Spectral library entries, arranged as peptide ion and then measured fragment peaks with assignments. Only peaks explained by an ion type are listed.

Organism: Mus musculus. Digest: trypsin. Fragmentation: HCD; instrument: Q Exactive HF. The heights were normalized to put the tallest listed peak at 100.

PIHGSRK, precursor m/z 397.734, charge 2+
110.072 : 29% imm H
129.102 : 21% y(1)-H2O
130.086 : 3% y(1)-NH3
147.113 : 4% y(1)
183.149 : 54% a(2)
211.144 : 9% b(2)
251.151 : 4% int IH
283.660 : 2% y(5)-H2O²⁺
284.154 : 4% y(5)-NH3²⁺
292.667 : 100% y(5)²⁺
348.203 : 5% b(3)
349.209 : 15% y(6)²⁺
388.729 : 3% p-H2O²⁺
390.246 : 2% y(3)
430.242 : 2% y(4)-NH3
438.223 : 2% int HGSR
447.268 : 36% y(4)
567.301 : 5% y(5)-NH3
584.327 : 64% y(5)
697.410 : 8% y(6)
Probability: 90%

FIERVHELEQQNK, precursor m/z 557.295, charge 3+
101.071 : 19% imm Q
102.055 : 17% imm E
110.072 : 28% imm H
120.081 : 100% imm F
129.102 : 70% y(1)-H2O
130.087 : 20% y(1)-NH3
147.113 : 37% y(1)
233.165 : 54% a(2)
261.157 : 25% b(2)
391.719 : 32% b(6)²⁺
456.241 : 46% b(7)²⁺
500.243 : 11% y(4)-NH3
512.783 : 18% b(8)²⁺
551.618 : 13% p-NH3³⁺
577.307 : 20% b(9)²⁺
641.338 : 18% b(10)²⁺
645.370 : 15% b(5)
696.364 : 14% b(11)-H2O²⁺
696.849 : 16% b(11)-NH3²⁺
705.362 : 59% b(11)²⁺
759.405 : 25% y(6)
761.904 : 30% y(12)²⁺
782.436 : 27% b(6)
888.442 : 12% y(7)
911.474 : 12% b(7)
Probability: 99%

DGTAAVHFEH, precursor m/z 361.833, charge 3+
102.055 : 12% imm E
110.072 : 100% imm H
120.081 : 36% imm F
145.061 : 18% a(2)
145.097 : 12% int TA-CO
156.077 : 55% y(1)
173.056 : 12% b(2)
173.092 : 9% int TA
209.139 : 12% int VH-CO
237.135 : 13% int VH
267.109 : 9% y(2)-H2O
285.127 : 53% y(4)²⁺
334.661 : 18% y(5)²⁺
370.179 : 27% y(6)²⁺
405.698 : 26% y(7)²⁺
414.179 : 10% y(3)-H2O
432.187 : 24% y(3)
569.250 : 26% y(4)
668.317 : 10% y(5)
Probability: 99%

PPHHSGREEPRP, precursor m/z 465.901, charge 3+
110.072 : 48% imm H
116.071 : 4% y(1)
195.113 : 6% b(2)
235.119 : 24% b(4)²⁺
254.163 : 4% y(2)-H2O
272.173 : 6% y(2)
275.125 : 4% int HH
369.224 : 36% y(3)
401.199 : 61% y(10)³⁺
433.551 : 91% y(11)³⁺
459.901 : 4% p-H2O³⁺
460.222 : 4% p-NH3³⁺
464.236 : 12% y(8)²⁺
514.246 : 5% b(9)²⁺
532.767 : 59% y(9)²⁺
601.295 : 62% y(10)²⁺
641.311 : 4% y(11)-NH3²⁺
649.821 : 100% y(11)²⁺
Probability: 99%